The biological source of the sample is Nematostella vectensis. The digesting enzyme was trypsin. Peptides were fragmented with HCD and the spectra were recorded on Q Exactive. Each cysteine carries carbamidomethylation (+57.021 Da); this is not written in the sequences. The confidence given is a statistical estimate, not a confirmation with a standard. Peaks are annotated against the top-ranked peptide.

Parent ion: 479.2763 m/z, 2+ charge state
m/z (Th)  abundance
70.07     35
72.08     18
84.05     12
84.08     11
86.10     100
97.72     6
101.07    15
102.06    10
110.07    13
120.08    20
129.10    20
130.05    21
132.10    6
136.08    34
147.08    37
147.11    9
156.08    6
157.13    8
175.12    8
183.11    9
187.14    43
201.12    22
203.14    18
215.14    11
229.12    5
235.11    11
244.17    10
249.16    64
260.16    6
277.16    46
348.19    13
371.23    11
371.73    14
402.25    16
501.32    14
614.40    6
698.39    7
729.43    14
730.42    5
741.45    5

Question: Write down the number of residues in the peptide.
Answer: It has 8 residues.

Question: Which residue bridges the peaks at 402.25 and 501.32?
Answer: Observed difference: 99.07. Matching residue: valine (V). Residue mass: 99.07.

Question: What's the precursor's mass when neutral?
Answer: (m/z − 1.00728) × 2 = 956.538 Da.

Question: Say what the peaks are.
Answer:
- imm. V, 72.08
- imm. E-18, 84.05
- imm. L/I, 86.10
- a1, 102.06
- y1, 175.12
- a2, 201.12
- b2, 229.12
- y3, 402.25
- y4, 501.32
- y5, 614.40
- y6, 729.43

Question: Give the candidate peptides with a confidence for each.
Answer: EVDLVLNR
Match confidence: very high, 99%
Alternatives: none found

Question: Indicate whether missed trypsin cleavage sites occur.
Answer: The peptide contains none.